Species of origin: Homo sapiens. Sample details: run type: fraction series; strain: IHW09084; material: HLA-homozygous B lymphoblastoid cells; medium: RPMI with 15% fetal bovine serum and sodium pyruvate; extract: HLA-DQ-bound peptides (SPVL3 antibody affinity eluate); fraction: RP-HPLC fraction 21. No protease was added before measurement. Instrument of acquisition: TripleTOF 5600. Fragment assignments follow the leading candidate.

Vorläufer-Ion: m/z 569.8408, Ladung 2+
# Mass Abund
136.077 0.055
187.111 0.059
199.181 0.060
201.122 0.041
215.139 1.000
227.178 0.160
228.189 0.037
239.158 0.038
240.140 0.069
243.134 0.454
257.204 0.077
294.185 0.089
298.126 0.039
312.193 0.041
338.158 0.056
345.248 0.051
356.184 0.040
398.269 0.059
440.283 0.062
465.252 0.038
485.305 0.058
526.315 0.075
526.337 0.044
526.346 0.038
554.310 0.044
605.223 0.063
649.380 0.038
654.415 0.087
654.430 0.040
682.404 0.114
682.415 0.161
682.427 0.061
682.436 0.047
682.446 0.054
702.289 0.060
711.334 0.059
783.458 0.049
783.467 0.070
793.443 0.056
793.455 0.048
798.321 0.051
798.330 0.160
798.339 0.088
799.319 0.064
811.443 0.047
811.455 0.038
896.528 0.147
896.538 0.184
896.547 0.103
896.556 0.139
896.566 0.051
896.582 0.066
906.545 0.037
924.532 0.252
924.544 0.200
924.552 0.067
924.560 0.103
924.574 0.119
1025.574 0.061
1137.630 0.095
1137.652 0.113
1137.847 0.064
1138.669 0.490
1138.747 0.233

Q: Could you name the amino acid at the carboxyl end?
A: V, valine.

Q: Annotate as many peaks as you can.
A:
mz,ion
215.139,y2
1025.574,y10
227.178,b2
526.315,b5
811.455,b8
924.544,b9
793.443,b8-18
906.545,b9-18
199.181,a2
783.458,a8
896.547,a9
1138.669,precursor
312.193,internal LTP

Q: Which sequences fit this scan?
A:
- LLTPTSPTLPV [0.85]
- ELLKPTELVP [0.10]
The fragments do not clearly separate these candidates.

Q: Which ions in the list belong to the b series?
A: b2, b5, b8 and b9.

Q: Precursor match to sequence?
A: Referenced to the computed m/z of 569.8395, the error is +2.2 ppm.

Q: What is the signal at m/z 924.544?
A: The annotation at m/z 924.544 is b9, which stands for the first 9 residues (LLTPTSPTL), charge 1+.